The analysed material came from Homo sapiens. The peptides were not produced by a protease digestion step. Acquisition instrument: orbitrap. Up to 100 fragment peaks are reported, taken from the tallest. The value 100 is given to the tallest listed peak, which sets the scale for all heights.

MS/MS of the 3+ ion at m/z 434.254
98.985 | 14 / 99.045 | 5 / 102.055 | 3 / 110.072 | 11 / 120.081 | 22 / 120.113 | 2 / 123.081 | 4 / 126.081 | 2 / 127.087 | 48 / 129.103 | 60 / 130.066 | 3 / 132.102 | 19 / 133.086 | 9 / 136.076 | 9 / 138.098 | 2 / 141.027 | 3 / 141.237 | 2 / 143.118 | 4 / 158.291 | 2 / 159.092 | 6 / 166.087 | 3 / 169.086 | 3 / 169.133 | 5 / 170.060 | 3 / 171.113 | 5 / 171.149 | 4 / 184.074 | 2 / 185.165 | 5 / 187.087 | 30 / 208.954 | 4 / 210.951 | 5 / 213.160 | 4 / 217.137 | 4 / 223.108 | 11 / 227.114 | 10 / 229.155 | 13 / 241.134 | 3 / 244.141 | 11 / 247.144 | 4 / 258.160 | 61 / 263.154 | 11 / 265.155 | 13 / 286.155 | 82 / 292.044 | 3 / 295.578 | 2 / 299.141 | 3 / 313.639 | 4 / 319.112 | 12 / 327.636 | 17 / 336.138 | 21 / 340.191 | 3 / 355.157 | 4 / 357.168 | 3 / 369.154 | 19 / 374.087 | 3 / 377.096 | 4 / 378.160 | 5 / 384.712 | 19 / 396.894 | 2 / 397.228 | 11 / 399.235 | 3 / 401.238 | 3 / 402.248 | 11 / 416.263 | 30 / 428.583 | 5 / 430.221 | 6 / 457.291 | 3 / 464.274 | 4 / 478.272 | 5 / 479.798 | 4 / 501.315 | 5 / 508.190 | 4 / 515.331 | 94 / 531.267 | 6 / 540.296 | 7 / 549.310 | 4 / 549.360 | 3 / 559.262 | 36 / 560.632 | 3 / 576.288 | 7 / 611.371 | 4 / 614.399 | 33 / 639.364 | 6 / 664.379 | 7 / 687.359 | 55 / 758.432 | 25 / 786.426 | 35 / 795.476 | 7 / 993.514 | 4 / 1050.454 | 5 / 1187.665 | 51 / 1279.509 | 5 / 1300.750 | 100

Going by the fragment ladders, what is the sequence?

With a charge of 3+, the precursor at m/z 434.254 amounts to 1299.740 Da as a neutral molecule.

y series, C-terminal residue first, counted from water plus a proton (19.018):
y1 132.102: +113.084 = L/I
y3 416.263: +284.161 = maybe Q + R; order not shown
y4 515.331: +99.068 = V
y5 614.399: +99.068 = V
From: last y ion; to: whole peptide (MH+); difference: 686.35 = a gap, not read here

Here is the b series, read from the N-terminus and starting from a proton (1.007):
b2 244.141: +243.134 = maybe D + K, or R + S; order not shown
b3 430.221: +186.080 = W
b4 559.262: +129.041 = E
b5 687.359: +128.097 = K
b6 786.426: +99.067 = V

What the steps support is (243.134 Da)WEKVV(284.161 Da)L; they leave the rest open. I and L are not distinguished.

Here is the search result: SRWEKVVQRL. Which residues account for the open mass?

SR accounts for the 243.134 gap (calc. 243.133).
QR accounts for the 284.161 gap (calc. 284.160).
Calculated mass 1299.741 Da; observed 1299.740 Da.

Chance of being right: 0.99
Marked peaks: 102.055 (immonium E), 132.102 (y1), 159.092 (immonium W), 227.114 (b2-NH3), 244.141 (b2), 384.712 (b6-H2O(2+)), 399.235 (y3-NH3), 416.263 (y3), 428.583 (precursor-NH3(3+)), 430.221 (b3), 515.331 (y4), 531.267 (a4), 559.262 (b4), 614.399 (y5), 687.359 (b5), 758.432 (a6), 786.426 (b6), 1300.750 (precursor)